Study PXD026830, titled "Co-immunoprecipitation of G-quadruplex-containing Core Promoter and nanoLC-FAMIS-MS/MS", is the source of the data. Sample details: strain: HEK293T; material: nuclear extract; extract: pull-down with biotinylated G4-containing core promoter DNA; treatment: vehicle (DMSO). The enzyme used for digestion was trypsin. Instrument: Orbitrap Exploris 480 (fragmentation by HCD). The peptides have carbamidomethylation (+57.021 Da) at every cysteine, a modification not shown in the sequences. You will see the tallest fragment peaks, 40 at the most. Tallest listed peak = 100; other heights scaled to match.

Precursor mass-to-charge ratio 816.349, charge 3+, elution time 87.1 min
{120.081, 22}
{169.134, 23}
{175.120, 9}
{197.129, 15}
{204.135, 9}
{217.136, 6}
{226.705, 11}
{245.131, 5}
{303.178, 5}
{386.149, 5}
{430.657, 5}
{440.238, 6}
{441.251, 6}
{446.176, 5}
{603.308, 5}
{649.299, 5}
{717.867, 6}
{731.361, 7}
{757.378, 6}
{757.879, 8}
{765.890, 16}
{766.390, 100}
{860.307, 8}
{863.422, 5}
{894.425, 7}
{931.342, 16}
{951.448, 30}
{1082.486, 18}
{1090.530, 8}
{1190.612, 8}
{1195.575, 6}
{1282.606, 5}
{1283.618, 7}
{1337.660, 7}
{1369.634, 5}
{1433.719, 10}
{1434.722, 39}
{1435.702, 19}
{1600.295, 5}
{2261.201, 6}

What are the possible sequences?
CPQEGCGAAFSSLMGYQYHQR (99%)

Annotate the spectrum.
y1 = 175.120, y2 = 303.178, y3 = 440.238, y4 = 603.308, y5 = 731.361, y6 = 894.425, y7 = 951.448, y8 = 1082.486, y9 = 1195.575, y10 = 1282.606, y11 = 1369.634, b3 = 386.149, b8 = 860.307, b9 = 931.342, imm F = 120.081, y10 isotope = 1283.618

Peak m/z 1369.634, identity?
m/z 1369.634 corresponds to y11, i.e. the last 11 residues (SSLMGYQYHQR), charge 1+.

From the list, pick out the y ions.
y1, y2, y3, y4, y5, y6, y7, y8, y9, y10 and y11.

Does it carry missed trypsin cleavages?
No missed sites.

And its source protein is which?
Zinc finger protein 512B (ZNF512B, Q96KM6), residues 596 to 616.